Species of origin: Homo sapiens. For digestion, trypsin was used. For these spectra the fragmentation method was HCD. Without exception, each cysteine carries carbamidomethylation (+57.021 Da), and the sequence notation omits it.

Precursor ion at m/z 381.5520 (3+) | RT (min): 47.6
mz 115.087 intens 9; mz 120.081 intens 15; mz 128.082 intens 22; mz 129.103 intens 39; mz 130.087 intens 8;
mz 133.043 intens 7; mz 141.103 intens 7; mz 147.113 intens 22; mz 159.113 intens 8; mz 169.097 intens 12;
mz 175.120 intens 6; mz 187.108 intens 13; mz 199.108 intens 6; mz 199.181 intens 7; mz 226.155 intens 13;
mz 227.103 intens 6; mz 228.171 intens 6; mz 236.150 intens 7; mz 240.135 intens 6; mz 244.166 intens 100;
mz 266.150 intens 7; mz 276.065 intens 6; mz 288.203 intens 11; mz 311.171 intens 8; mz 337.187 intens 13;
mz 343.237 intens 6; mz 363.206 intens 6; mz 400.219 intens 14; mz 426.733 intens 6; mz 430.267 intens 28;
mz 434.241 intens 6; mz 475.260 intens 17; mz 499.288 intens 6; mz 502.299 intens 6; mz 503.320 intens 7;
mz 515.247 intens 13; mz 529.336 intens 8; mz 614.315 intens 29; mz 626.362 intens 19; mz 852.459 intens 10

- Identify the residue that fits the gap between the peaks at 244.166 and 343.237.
  Gap: 99.071 | Match: valine (V) | Residue mass: 99.068

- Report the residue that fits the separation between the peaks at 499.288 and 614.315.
  Delta = 115.027; match: aspartate (D) (residue mass 115.027).

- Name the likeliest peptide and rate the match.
  VKGDVDVSVPK (prob. 0.99)

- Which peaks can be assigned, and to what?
  244.166  y2
129.103  y1-H2O
614.315  b6
430.267  y4
147.113  y1
400.219  b4
226.155  y2-H2O
187.108  internal VS
169.097  internal VS-H2O
159.113  internal VS-CO
529.336  y5
130.087  y1-NH3
343.237  y3
228.171  b2
499.288  b5

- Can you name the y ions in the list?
  y1, y2, y3, y4 and y5.

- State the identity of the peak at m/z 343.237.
  Ion y3 is the peak at m/z 343.237: the last 3 residues (VPK), charge 1+.

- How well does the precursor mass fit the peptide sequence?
  theoretical_mz=381.5520; error=-0.1 ppm.